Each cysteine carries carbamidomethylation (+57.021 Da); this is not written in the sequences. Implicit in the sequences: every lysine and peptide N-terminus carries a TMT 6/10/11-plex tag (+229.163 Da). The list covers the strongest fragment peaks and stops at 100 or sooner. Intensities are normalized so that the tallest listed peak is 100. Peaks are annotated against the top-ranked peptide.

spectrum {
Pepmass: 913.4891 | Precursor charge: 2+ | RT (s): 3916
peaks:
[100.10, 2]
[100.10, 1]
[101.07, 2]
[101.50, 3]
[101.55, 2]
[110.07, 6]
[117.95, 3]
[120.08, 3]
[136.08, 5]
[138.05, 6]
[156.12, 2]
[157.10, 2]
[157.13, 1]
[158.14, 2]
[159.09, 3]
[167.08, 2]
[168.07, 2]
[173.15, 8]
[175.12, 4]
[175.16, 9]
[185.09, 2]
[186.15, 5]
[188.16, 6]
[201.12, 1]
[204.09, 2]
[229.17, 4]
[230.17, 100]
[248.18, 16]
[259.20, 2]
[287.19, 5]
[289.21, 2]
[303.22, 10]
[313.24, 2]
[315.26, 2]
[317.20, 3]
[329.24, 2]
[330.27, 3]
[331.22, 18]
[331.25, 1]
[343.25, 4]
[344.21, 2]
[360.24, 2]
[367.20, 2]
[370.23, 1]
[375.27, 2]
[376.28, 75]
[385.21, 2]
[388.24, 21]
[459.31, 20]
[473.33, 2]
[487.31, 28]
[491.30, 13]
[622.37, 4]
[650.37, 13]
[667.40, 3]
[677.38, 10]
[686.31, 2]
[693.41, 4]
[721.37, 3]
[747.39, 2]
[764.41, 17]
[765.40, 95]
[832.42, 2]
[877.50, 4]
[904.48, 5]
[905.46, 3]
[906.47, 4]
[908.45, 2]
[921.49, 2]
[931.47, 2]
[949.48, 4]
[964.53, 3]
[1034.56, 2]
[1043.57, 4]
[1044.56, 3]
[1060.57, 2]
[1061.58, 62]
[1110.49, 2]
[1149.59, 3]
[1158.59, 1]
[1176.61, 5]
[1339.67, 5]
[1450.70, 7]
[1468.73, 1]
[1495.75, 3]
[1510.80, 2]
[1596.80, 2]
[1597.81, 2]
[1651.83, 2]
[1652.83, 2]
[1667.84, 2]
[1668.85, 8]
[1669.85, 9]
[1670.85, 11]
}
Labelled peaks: y1+ (376.28) | y2+ (491.30) | y3+ (677.38) | y4+ (764.41) | y5+ (877.50) | y6+ (964.53) | y7+ (1061.58) | y8+ (1176.61) | y9+ (1339.67) | y11+ (1495.75) | b1+ (331.22) | b2+ (388.24) | b3+ (487.31) | b4+ (650.37) | b5+ (765.40) | b7+ (949.48) | b9+ (1149.59) | b11+ (1450.70) | y7-H2O+ (1043.57) | y8-H2O+ (1158.59) | b2-H2O+ (370.23) | b5-H2O+ (747.39) | b7-H2O+ (931.47) | b8-H2O+ (1044.56) | a1+ (303.22) | a2+ (360.24) | a3+ (459.31) | a4+ (622.37) | a7+ (921.49) | precursor-H2O++ (904.48) | internal GV (157.10) | internal PS-H2O (167.08) | internal PS (185.09) | internal SL (201.12) | internal PSLS (385.21) | internal PSLSWD (686.31) | imm Y (136.08) | imm W (159.09) | whole tag (230.17)
Putative peptide: TGVYDPSLSWDK (prob. 0.99)
Calculated monoisotopic mass: 1824.9664 Da
Bond coverage: 11 of 11
Neutral mass: 1824.964 Da
Peptide ends: one end was not made by the enzyme
Order not shown by the fragments: none

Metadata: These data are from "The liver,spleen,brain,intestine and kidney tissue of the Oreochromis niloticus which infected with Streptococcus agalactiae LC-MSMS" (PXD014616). The sample was prepared from Oreochromis niloticus niloticus. Sample details: fraction: 10. Protease used: trypsin. How were the spectra acquired? On Q Exactive, using HCD.